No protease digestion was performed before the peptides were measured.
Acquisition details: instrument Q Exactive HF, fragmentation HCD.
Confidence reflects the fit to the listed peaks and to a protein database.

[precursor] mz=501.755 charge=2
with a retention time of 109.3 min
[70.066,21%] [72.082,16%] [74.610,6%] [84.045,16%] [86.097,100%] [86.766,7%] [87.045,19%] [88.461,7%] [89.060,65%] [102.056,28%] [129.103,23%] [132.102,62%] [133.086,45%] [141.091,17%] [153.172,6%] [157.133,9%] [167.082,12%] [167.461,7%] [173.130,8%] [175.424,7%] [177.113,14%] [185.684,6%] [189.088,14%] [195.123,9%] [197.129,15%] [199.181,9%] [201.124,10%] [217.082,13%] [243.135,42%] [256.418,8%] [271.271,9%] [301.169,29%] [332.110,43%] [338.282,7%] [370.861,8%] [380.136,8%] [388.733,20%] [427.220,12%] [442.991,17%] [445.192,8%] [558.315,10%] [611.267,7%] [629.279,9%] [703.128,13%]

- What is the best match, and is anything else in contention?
  SEDLPSLEL
Probability: 0.98

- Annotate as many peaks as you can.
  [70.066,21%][P immonium] [72.082,16%][?] [74.610,6%][?] [84.045,16%][E-H2O immonium] [86.097,100%][L/I immonium] [86.766,7%][?] [87.045,19%][?] [88.461,7%][?] [89.060,65%][?] [102.056,28%][E immonium] [129.103,23%][?] [132.102,62%][y1] [133.086,45%][?] [141.091,17%][?] [153.172,6%][?] [157.133,9%][?] [167.082,12%][?] [167.461,7%][?] [173.130,8%][int(SL-CO)] [175.424,7%][?] [177.113,14%][?] [185.684,6%][?] [189.088,14%][a2] [195.123,9%][?] [197.129,15%][?] [199.181,9%][?] [201.124,10%][int(SL)] [217.082,13%][b2] [243.135,42%][y2-H2O] [256.418,8%][?] [271.271,9%][?] [301.169,29%][?] [332.110,43%][b3] [338.282,7%][?] [370.861,8%][?] [380.136,8%][?] [388.733,20%][?] [427.220,12%][int(PSLE)] [442.991,17%][?] [445.192,8%][b4] [558.315,10%][y5] [611.267,7%][b6-H2O] [629.279,9%][b6] [703.128,13%][?]

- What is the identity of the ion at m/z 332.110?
  The annotation at m/z 332.110 is b3, which stands for the first 3 residues (SED), charge 1+.